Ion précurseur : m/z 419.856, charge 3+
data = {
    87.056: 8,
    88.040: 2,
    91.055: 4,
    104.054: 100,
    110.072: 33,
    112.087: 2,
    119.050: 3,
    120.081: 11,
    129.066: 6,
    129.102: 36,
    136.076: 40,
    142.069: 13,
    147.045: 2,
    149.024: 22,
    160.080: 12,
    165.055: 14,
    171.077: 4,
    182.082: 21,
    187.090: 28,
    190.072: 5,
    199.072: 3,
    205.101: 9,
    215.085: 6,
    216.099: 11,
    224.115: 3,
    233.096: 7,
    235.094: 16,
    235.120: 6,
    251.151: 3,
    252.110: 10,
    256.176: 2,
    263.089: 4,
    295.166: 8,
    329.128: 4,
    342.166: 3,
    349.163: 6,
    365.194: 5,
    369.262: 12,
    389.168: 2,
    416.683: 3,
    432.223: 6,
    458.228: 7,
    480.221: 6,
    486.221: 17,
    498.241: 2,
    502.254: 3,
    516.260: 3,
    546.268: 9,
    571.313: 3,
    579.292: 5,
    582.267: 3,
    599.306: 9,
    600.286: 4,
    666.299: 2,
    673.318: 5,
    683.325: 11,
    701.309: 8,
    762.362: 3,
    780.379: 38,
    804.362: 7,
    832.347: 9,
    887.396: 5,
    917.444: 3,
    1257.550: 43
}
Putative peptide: MMTNPHNHLY (confident)
Chemical formula: C54H80N16O15S2; Bond coverage: 7 of 9; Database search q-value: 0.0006; Protein's organism: Homo sapiens; Measured neutral mass: 1256.546 Da; Residues the ladder does not order: T3-N4
Fragment ions: 87.056 -> immonium N, 104.054 -> immonium M, 110.072 -> immonium H, 136.076 -> immonium Y, 182.082 -> y1, 205.101 -> internal-MT-CO, 215.085 -> internal-MT-H2O, 216.099 -> internal-TN, 224.115 -> internal-HN-CO, 233.096 -> internal-MT, 235.094 -> a2, 235.120 -> internal-PH, 251.151 -> internal-HL, 252.110 -> internal-HN, 263.089 -> b2, 295.166 -> y2, 342.166 -> y5(2+), 349.163 -> internal-NPH, 365.194 -> internal-NHL, 389.168 -> internal-HNH, 432.223 -> y3, 486.221 -> internal-PHNH, 498.241 -> y8(2+), 502.254 -> internal-HNHL, 546.268 -> y4, 599.306 -> internal-PHNHL, 666.299 -> y5-NH3, 683.325 -> y5, 780.379 -> y6, 1257.550 -> p

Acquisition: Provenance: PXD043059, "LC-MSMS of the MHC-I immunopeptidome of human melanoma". Sample species: Homo sapiens. Keep in mind that nobody digested this sample with a protease before measuring it. Instrument: orbitrap.